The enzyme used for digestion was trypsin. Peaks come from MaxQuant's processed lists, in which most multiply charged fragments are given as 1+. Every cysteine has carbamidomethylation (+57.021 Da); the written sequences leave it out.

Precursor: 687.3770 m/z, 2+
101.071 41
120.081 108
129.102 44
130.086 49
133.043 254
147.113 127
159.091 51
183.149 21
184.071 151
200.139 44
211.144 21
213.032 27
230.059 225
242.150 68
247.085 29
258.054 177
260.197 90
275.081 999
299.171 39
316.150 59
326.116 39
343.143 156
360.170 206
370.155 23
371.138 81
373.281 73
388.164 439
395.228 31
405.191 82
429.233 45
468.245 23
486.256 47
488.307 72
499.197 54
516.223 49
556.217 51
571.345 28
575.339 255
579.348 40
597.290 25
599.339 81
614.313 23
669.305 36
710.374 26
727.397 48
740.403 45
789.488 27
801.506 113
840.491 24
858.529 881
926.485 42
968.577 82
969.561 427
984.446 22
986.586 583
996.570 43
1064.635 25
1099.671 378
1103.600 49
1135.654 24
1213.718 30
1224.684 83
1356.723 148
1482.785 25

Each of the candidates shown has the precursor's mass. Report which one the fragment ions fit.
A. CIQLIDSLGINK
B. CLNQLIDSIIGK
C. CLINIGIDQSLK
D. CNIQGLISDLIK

D = CNIQGLISDLIK.

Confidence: 0.99
Annotation: {"101.07": "Q immonium", "129.10": "y1-H2O", "130.09": "y1-NH3", "133.04": "a1", "147.11": "y1", "242.15": "int(IQ)", "247.09": "a2", "258.05": "b2-NH3", "260.20": "y2", "275.08": "b2", "299.17": "int(IQG)", "316.15": "int(ISD)", "360.17": "a3", "370.16": "b3-H2O", "371.14": "b3-NH3", "373.28": "y3", "388.16": "b3", "429.23": "int(LISD)", "488.31": "y4", "499.20": "b4-NH3", "516.22": "b4", "556.22": "b5-NH3", "575.34": "y5", "669.31": "b6-NH3", "801.51": "y7", "858.53": "y8", "968.58": "y9-H2O", "969.56": "y9-NH3", "984.45": "b9-NH3", "986.59": "y9", "1099.67": "y10", "1213.72": "y11"}